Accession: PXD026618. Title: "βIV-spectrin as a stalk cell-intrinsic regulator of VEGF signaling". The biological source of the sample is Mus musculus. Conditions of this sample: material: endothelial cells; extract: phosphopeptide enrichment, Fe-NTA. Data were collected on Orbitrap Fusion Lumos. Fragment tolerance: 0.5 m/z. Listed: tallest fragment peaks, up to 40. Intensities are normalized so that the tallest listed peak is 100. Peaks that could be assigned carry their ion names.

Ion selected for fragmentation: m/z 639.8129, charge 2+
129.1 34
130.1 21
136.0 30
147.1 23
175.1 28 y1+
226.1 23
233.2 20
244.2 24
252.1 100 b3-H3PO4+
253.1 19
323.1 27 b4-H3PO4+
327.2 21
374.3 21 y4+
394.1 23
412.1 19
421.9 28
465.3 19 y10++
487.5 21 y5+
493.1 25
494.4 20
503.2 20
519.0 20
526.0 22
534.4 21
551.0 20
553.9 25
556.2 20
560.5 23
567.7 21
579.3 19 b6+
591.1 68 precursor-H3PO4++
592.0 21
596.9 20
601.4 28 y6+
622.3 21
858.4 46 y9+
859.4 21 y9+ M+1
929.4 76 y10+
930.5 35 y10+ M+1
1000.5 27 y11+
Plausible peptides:
1. T[Phospho]PAASAVNLAGAR (prob. 99%)
Calculated monoisotopic mass: 1277.6129 Da | Precursor error: -1.3 ppm | Intensity explained: 48% | Source protein: Serine/arginine repetitive matrix protein 2 (Srrm2, Q8BTI8) | Protein's organism: Mus musculus | Precursor neutral mass: 1277.611 Da | Order not fixed by the main ion series: T1-P2, S5-A6, A10-A12